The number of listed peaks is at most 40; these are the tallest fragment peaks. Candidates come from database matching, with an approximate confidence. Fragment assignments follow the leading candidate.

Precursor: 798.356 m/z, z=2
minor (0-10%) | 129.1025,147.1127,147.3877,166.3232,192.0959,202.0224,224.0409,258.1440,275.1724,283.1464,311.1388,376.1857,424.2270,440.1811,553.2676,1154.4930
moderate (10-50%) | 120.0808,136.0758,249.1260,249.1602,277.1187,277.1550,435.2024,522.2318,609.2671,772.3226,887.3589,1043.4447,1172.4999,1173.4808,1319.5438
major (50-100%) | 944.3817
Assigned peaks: y(8) = 944.3817, y(9) = 1043.4447, a(2) = 249.1602, b(2) = 277.1550, int(FE) = 277.1187, immonium Y = 136.0758, y(6) = 772.3226, y(11) = 1319.5438, y(4) = 522.2318, y(10) = 1172.4999, immonium F = 120.0808, y(5) = 609.2671, y(3) = 435.2024, y(7) = 887.3589, int(FE-CO) = 249.1260, int(FEV) = 376.1857, b(3) = 424.2270, int(YF) = 311.1388, b(4) = 553.2676, y(2) = 275.1724, y(10)-H2O = 1154.4930, int(YFE) = 440.1811, y(2)-NH3 = 258.1440, int(YF-CO) = 283.1464, y(1)-H2O = 129.1025, y(1) = 147.1127
Ranked matches: {"LYFEVGDYSSC(cam)QK": "99%"}
Mods: carbamidomethylation on C11; Molecular formula: C71H102N16O24S; Matched intensity: 95%; Bonds covered: 11 of 12; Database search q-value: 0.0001; From protein: E3 SUMO-protein ligase RanBP2-like (LOC113492734, A0A7E5VD10); Species: Trichoplusia ni; Neutral mass: 1594.697 Da

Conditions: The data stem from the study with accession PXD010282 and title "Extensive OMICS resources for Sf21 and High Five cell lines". Species listed for the study: Spodoptera frugiperda and Trichoplusia ni. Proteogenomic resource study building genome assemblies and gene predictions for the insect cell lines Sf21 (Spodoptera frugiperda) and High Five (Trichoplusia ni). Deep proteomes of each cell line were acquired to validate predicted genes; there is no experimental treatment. Recorded for this sample: strain: High Five; material: cells; extract: tryptic peptides, high pH reversed-phase prefractionated; method: MaxQuant Andromeda peak list, HCD FTMS. Proteolysis was carried out with trypsin. Where isotope peaks gave a fragment's charge, it was converted to its singly charged m/z.